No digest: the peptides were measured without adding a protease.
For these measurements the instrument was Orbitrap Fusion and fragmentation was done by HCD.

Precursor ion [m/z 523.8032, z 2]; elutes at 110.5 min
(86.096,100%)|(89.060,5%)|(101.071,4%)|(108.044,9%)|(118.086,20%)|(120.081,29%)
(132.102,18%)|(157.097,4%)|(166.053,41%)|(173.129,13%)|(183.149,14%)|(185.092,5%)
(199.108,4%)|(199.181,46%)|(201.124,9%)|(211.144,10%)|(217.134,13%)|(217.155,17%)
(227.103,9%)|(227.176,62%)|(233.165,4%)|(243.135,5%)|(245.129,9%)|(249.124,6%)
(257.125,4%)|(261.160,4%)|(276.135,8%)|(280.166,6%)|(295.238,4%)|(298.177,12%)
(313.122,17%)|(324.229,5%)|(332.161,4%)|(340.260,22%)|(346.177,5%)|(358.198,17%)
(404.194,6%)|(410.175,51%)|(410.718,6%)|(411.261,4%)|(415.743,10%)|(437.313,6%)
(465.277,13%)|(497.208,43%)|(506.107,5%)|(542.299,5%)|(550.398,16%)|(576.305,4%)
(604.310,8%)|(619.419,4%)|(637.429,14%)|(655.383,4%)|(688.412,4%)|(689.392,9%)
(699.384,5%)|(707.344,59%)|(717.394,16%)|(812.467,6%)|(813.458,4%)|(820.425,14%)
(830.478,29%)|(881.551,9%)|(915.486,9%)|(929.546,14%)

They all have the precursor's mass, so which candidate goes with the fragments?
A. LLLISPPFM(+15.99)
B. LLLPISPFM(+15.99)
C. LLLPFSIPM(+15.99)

Select B (LLLPISPFM(+15.99)).

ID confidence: 0.99
Ions assigned:
86.096  imm(L/I)
120.081  imm(F)
157.097  int(SP-CO)
166.053  y1+
183.149  int(LP-CO)
185.092  int(SP)
199.181  a2+
211.144  int(LP)
217.134  int(PF-CO)
227.176  b2+
245.129  int(PF)
249.124  y2-CH4SO+
280.166  int(PIS-H2O)
298.177  int(PIS)
313.122  y2+
324.229  int(LLP)
332.161  int(SPF)
340.260  b3+
346.177  y3-CH4SO+
410.175  y3+
411.261  int(LPIS)
437.313  b4+
497.208  y4+
542.299  int(PISPF)
550.398  b5+
619.419  b6-H2O+
637.429  b6+
707.344  y6+
820.425  y7+
881.551  b8+
Probable second peptide in the scan: SLFQQILVV (2+), giving y1+ 118.086, b2+ 201.124, y2+ 217.155, b5+ 604.310, b6+ 717.394, b7+ 830.478, b8+ 929.546